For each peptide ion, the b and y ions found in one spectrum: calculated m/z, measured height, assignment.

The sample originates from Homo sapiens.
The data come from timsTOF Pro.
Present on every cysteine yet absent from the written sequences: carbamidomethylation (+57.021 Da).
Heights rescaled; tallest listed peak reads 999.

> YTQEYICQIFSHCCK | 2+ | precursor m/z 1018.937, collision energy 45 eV
393.177 (I=644) "b(3)",
467.174 (I=475) "y(3)",
522.219 (I=999) "b(4)",
604.233 (I=395) "y(4)",
685.283 (I=346) "b(5)",
691.265 (I=338) "y(5)",
798.367 (I=596) "b(6)",
838.333 (I=395) "y(6)",
951.418 (I=435) "y(7)",
1079.476 (I=266) "y(8)",
1086.456 (I=330) "b(8)",
1199.540 (I=177) "b(9)",
1239.507 (I=298) "y(9)",
1352.591 (I=475) "y(10)"

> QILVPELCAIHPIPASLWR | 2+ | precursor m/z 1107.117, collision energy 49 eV
242.150 (I=721) "b(2)",
355.234 (I=360) "b(3)",
361.198 (I=103) "y(2)",
454.302 (I=999) "b(4)",
474.282 (I=103) "y(3)",
561.314 (I=371) "y(4)",
729.404 (I=443) "y(6)",
793.482 (I=412) "b(7)",
939.541 (I=237) "y(8)",
1076.600 (I=463) "y(9)",
1274.693 (I=433) "b(11)",
1420.752 (I=113) "y(12)"

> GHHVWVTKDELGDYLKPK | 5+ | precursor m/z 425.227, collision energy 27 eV
244.166 (I=762) "y(2)",
324.708 (I=421) "y(5)^2",
332.147 (I=500) "b(3)",
358.685 (I=999) "b(6)^2",
372.261 (I=552) "y(3)",
410.732 (I=298) "y(7)^2",
431.215 (I=719) "b(4)",
467.274 (I=96) "y(8)^2",
485.345 (I=359) "y(4)",
589.309 (I=639) "y(10)^2",
595.291 (I=307) "b(10)^2",
617.294 (I=412) "b(5)",
648.408 (I=368) "y(5)",
716.363 (I=386) "b(6)",
763.435 (I=245) "y(6)",
817.410 (I=307) "b(7)",
819.389 (I=88) "b(14)^2",
820.456 (I=219) "y(7)",
933.540 (I=202) "y(8)",
945.505 (I=517) "b(8)"

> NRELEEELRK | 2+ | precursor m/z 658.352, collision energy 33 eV
271.151 (I=852) "b(2)",
416.298 (I=917) "y(3)",
513.278 (I=540) "b(4)",
642.321 (I=835) "b(5)",
674.383 (I=622) "y(5)",
771.363 (I=999) "b(6)",
803.426 (I=344) "y(6)",
900.406 (I=704) "b(7)",
1045.552 (I=164) "y(8)"

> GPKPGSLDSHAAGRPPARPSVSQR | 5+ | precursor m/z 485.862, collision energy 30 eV
283.176 (I=432) "b(3)",
337.185 (I=271) "y(6)^2",
380.229 (I=168) "b(4)",
390.210 (I=541) "y(3)",
420.217 (I=284) "b(9)^2",
437.251 (I=239) "b(5)",
450.754 (I=245) "y(8)^2",
489.278 (I=303) "y(4)",
499.281 (I=658) "y(9)^2",
524.283 (I=999) "b(6)",
547.807 (I=425) "y(10)^2",
576.310 (I=142) "y(5)",
637.367 (I=245) "b(7)",
666.344 (I=419) "b(14)^2",
673.363 (I=638) "y(6)",
725.405 (I=335) "y(14)^2",
793.935 (I=64) "y(15)^2",
829.464 (I=412) "y(7)",
839.426 (I=232) "b(9)",
1018.543 (I=71) "b(21)^2",
1094.607 (I=64) "y(10)",
1118.559 (I=374) "b(12)"

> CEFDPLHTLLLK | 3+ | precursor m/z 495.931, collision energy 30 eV
260.197 (I=535) "y(2)",
290.081 (I=303) "b(2)",
362.739 (I=404) "y(6)^2",
373.281 (I=626) "y(3)",
419.281 (I=545) "y(7)^2",
437.149 (I=131) "b(3)",
450.189 (I=787) "b(7)^2",
467.808 (I=999) "y(8)^2",
486.365 (I=424) "y(4)",
500.713 (I=363) "b(8)^2",
525.321 (I=394) "y(9)^2",
552.176 (I=454) "b(4)",
587.413 (I=676) "y(5)",
649.229 (I=827) "b(5)",
724.472 (I=717) "y(6)",
762.313 (I=414) "b(6)",
837.556 (I=101) "y(7)",
934.608 (I=474) "y(8)",
1000.419 (I=394) "b(8)",
1113.503 (I=111) "b(9)"

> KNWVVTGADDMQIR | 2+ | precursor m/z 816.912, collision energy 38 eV
243.145 (I=351) "b(2)",
288.203 (I=236) "y(2)",
416.262 (I=359) "y(3)",
429.224 (I=450) "b(3)",
528.293 (I=92) "b(4)",
547.302 (I=191) "y(4)",
627.361 (I=999) "b(5)",
662.329 (I=282) "y(5)",
728.409 (I=686) "b(6)",
777.356 (I=343) "y(6)",
848.393 (I=214) "y(7)",
856.468 (I=214) "b(8)",
905.415 (I=663) "y(8)",
971.495 (I=290) "b(9)",
1006.462 (I=381) "y(9)",
1086.521 (I=175) "b(10)",
1105.531 (I=175) "y(10)",
1204.599 (I=191) "y(11)",
1390.678 (I=175) "y(12)"

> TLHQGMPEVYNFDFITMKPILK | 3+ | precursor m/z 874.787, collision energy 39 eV
352.198 (I=478) "b(3)",
383.189 (I=706) "b(7)^2",
415.762 (I=649) "y(7)^2",
470.334 (I=450) "y(4)",
472.304 (I=464) "y(8)^2",
480.257 (I=264) "b(4)",
537.278 (I=635) "b(5)",
545.838 (I=400) "y(9)^2",
578.776 (I=578) "b(10)^2",
598.429 (I=271) "y(5)",
603.352 (I=514) "y(10)^2",
635.798 (I=407) "b(11)^2",
668.318 (I=999) "b(6)",
676.886 (I=100) "y(11)^2",
729.469 (I=214) "y(6)",
766.846 (I=385) "b(13)^2",
815.439 (I=342) "y(13)^2",
830.517 (I=585) "y(7)",
840.380 (I=207) "b(14)^2",
864.973 (I=407) "y(14)^2",
894.414 (I=100) "b(8)",
929.495 (I=342) "y(15)^2",
943.601 (I=307) "y(8)",
978.021 (I=157) "y(16)^2",
993.482 (I=78) "b(9)",
1072.052 (I=285) "y(18)^2",
1090.669 (I=542) "y(9)",
1136.081 (I=178) "y(19)^2",
1156.546 (I=78) "b(10)",
1204.611 (I=150) "y(20)^2",
1205.696 (I=378) "y(10)",
1270.589 (I=71) "b(11)"

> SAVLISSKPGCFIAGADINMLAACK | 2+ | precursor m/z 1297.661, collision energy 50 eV
307.143 (I=999) "y(2)",
371.229 (I=759) "b(4)",
378.181 (I=860) "y(3)",
449.218 (I=392) "y(4)",
484.313 (I=468) "b(5)",
562.302 (I=303) "y(5)",
571.345 (I=506) "b(6)",
658.377 (I=683) "b(7)",
693.342 (I=126) "y(6)",
786.472 (I=139) "b(8)",
920.469 (I=152) "y(8)",
940.546 (I=974) "b(10)",
1035.496 (I=139) "y(9)",
1106.533 (I=266) "y(10)",
1247.645 (I=316) "b(12)",
1360.729 (I=126) "b(13)"

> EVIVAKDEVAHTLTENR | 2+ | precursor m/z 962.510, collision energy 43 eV
229.118 (I=108) "b(2)",
289.162 (I=539) "y(2)",
342.202 (I=637) "b(3)",
441.271 (I=588) "b(4)",
512.308 (I=206) "b(5)",
519.252 (I=353) "y(4)",
632.336 (I=98) "y(5)",
640.403 (I=206) "b(6)",
733.384 (I=999) "y(6)",
755.430 (I=98) "b(7)",
870.443 (I=323) "y(7)",
884.472 (I=490) "b(8)",
941.480 (I=578) "y(8)",
983.541 (I=627) "b(9)",
1040.548 (I=206) "y(9)",
1054.578 (I=558) "b(10)",
1169.591 (I=215) "y(10)",
1191.637 (I=274) "b(11)",
1284.618 (I=313) "y(11)",
1483.750 (I=98) "y(13)"